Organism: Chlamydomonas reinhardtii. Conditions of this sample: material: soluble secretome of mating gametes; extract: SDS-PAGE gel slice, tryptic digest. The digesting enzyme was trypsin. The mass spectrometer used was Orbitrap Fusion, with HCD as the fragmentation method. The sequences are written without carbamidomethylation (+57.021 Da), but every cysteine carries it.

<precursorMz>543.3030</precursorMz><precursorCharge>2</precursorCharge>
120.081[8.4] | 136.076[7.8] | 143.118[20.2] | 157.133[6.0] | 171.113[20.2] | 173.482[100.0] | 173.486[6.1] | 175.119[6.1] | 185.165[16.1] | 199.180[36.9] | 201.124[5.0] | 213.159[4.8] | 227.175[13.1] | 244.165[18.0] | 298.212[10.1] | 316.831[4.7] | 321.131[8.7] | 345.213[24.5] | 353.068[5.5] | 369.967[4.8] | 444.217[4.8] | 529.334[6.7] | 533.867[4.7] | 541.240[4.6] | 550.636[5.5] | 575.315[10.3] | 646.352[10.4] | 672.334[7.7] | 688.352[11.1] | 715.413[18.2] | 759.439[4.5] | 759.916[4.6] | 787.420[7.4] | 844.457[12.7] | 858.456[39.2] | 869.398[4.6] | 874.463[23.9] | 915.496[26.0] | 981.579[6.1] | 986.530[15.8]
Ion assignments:
mz,ion
244.165,y2
529.334,y5
715.413,y6
844.457,y7
915.496,y8
986.530,y9
171.113,b2
143.118,a2
Likeliest peptide: VAAEWTALPK
Conf.: 99%
Other contenders: none
Modifications: none
Formula: C51H80N12O14
Cleavages seen: 6 of 9
Precursor neutral mass: 1084.591 Da